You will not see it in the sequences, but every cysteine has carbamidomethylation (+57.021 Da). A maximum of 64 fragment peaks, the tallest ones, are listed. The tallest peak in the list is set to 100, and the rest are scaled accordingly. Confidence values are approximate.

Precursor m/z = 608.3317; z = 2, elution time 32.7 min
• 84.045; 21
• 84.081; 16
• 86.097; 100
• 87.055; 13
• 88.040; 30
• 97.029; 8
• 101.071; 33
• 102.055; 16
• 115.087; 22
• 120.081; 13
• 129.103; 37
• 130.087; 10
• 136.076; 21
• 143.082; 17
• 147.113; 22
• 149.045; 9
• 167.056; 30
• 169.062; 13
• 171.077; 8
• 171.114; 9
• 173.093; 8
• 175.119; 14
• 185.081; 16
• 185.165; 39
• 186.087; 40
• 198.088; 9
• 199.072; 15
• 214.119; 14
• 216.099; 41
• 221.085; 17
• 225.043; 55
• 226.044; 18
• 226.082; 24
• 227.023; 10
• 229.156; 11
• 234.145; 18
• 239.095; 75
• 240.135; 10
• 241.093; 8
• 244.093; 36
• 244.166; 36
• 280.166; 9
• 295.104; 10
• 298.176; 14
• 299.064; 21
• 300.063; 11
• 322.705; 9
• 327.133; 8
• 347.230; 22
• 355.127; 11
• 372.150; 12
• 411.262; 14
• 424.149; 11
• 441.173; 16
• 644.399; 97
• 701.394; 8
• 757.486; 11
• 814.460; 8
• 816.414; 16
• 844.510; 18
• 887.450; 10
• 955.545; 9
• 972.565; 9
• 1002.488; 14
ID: NEQSIPTVLSK, probability 0.99
Mods: none; Molecular formula: C52H90N14O19; Calculated monoisotopic mass: 1214.6507 Da; Mass error: -1.5 ppm; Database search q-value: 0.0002; Neutral mass: 1214.649 Da; Order taken from the database: N1-E2, P6-V8
Explained peaks:
• 84.045; 21 = E-H2O immonium
• 84.081; 16 = K-NH3 immonium
• 86.097; 100 = L/I immonium
• 87.055; 13 = a1
• 88.040; 30 = none
• 97.029; 8 = none
• 101.071; 33 = Q immonium
• 102.055; 16 = E immonium
• 115.087; 22 = none
• 120.081; 13 = none
• 129.103; 37 = y1-H2O
• 130.087; 10 = y1-NH3
• 136.076; 21 = none
• 143.082; 17 = none
• 147.113; 22 = y1
• 149.045; 9 = none
• 167.056; 30 = none
• 169.062; 13 = none
• 171.077; 8 = none
• 171.114; 9 = none
• 173.093; 8 = none
• 175.119; 14 = none
• 185.081; 16 = none
• 185.165; 39 = none
• 186.087; 40 = none
• 198.088; 9 = none
• 199.072; 15 = none
• 214.119; 14 = none
• 216.099; 41 = a2
• 221.085; 17 = none
• 225.043; 55 = none
• 226.044; 18 = none
• 226.082; 24 = b2-H2O
• 227.023; 10 = none
• 229.156; 11 = none
• 234.145; 18 = y2
• 239.095; 75 = none
• 240.135; 10 = none
• 241.093; 8 = none
• 244.093; 36 = b2
• 244.166; 36 = none
• 280.166; 9 = internal SIP-H2O
• 295.104; 10 = none
• 298.176; 14 = internal SIP
• 299.064; 21 = none
• 300.063; 11 = none
• 322.705; 9 = y6 2+
• 327.133; 8 = none
• 347.230; 22 = y3
• 355.127; 11 = b3-NH3
• 372.150; 12 = b3
• 411.262; 14 = internal IPTV
• 424.149; 11 = none
• 441.173; 16 = b4-H2O
• 644.399; 97 = y6
• 701.394; 8 = none
• 757.486; 11 = y7
• 814.460; 8 = none
• 816.414; 16 = none
• 844.510; 18 = y8
• 887.450; 10 = none
• 955.545; 9 = y9-NH3
• 972.565; 9 = y9
• 1002.488; 14 = none

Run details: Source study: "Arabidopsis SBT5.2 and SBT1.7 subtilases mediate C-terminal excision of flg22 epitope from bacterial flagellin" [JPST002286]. Apoplastic fluid or o-chlorophenol-extracted culture medium proteins (or gel pieces) reduced with TCEP, alkylated, Lys-C/trypsin digested, C18 desalted; flagellin digests extracted without trypsin. Nano-LC C18, Q Exactive DDA, HCD top10. Sample details: organism: Arabidopsis thaliana; strain: Columbia; material: submerged culture medium; genotype: wild type; medium: B5 liquid medium with 1% sucrose; extract: Lys-C/trypsin digest. The protease used was trypsin. Fragmentation: HCD; instrument: Q Exactive.